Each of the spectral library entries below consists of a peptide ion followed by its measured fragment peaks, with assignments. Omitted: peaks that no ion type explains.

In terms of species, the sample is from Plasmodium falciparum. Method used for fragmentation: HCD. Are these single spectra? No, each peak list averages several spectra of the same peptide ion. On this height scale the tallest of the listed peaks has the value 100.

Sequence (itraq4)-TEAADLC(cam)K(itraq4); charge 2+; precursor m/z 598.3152
145.108 <10.97%> "whole tag"; 218.161 <10.50%> "a1"; 246.156 <4.73%> "b1";
274.189 <2.89%> "y1-17"; 291.215 <50.44%> "y1"; 347.205 <5.56%> "a2";
375.199 <15.92%> "b2"; 428.228 <2.10%> "b3-18"; 433.234 <3.39%> "y2-18";
434.219 <5.51%> "y2-17"; 446.237 <28.87%> "b3"; 451.245 <58.92%> "y2";
489.278 <2.76%> "a4"; 517.273 <20.26%> "b4"; 564.329 <100.00%> "y3";
589.307 <33.87%> "prec-18^2"; 614.290 <3.22%> "b5-18"; 632.300 <78.43%> "b5";
662.331 <2.22%> "y4-17"; 679.356 <32.64%> "y4"; 717.389 <2.04%> "a6";
745.384 <8.62%> "b6"; 750.393 <27.61%> "y5"; 821.431 <30.53%> "y6";
905.416 <3.15%> "b7"; 932.463 <5.32%> "y7-18"; 950.475 <17.41%> "y7"
Probability: 0.99

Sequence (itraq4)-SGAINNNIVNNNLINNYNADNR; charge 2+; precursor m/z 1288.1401
136.076 <16.10%> "immonium Y"; 145.109 <22.83%> "whole tag"; 158.093 <7.88%> "y1-17";
175.119 <27.44%> "y1"; 186.088 <4.48%> "internal-NA"; 200.140 <7.60%> "internal-IN-28";
202.083 <8.26%> "internal-DN-28"; 204.146 <4.61%> "a1"; 214.120 <4.90%> "internal-VN";
228.135 <11.79%> "internal-IN"; 229.094 <31.54%> "internal-NN"; 230.078 <9.92%> "internal-DN";
232.142 <10.03%> "b1"; 272.136 <18.74%> "y2-17"; 289.163 <100.00%> "b2";
332.206 <36.04%> "a3"; 342.177 <9.57%> "internal-INN"; 343.137 <11.59%> "internal-NNN";
360.201 <99.07%> "b3"; 404.190 <7.14%> "y3"; 445.290 <18.43%> "a4";
456.221 <9.31%> "internal-INNN"; 473.286 <43.09%> "b4"; 475.229 <9.19%> "y4";
572.244 <5.87%> "y5-17"; 587.329 <28.91%> "b5"; 589.269 <11.72%> "y5";
701.371 <25.10%> "b6"; 752.332 <7.79%> "y6"; 787.420 <9.23%> "a7";
798.390 <15.10%> "b7-17"; 815.416 <49.90%> "b7"; 849.352 <4.01%> "y7-17";
866.375 <11.40%> "y7"; 900.501 <5.90%> "a8"; 911.473 <5.33%> "b8-17";
928.501 <25.00%> "b8"; 963.394 <8.18%> "y8-17"; 980.417 <26.93%> "y8";
1027.563 <8.20%> "b9"; 1093.503 <15.19%> "y9"; 1206.579 <7.59%> "y10";
1320.632 <6.32%> "y11"; 1434.666 <5.11%> "y12"; 1548.705 <13.10%> "y13"
Probability: 0.99

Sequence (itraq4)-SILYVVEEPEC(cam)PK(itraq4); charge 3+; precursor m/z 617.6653
102.055 <24.52%> "immonium E"; 133.044 <8.95%> "immonium C(cam)"; 136.076 <54.93%> "immonium Y";
145.109 <28.83%> "whole tag"; 232.142 <7.26%> "b1"; 291.217 <82.57%> "y1";
345.228 <20.04%> "b2"; 387.136 <8.81%> "internal-PEC(cam)"; 387.703 <16.24%> "y5^2";
388.210 <7.11%> "y5^2 13C"; 388.270 <100.00%> "y2"; 430.318 <9.45%> "a3";
458.313 <52.54%> "b3"; 531.272 <4.41%> "y3-17"; 548.302 <20.62%> "y3";
593.383 <11.61%> "a4"; 621.378 <56.59%> "b4"; 677.349 <7.48%> "y4";
720.447 <35.89%> "b5"; 774.399 <25.17%> "y5"; 819.515 <6.87%> "b6"
Probability: 0.99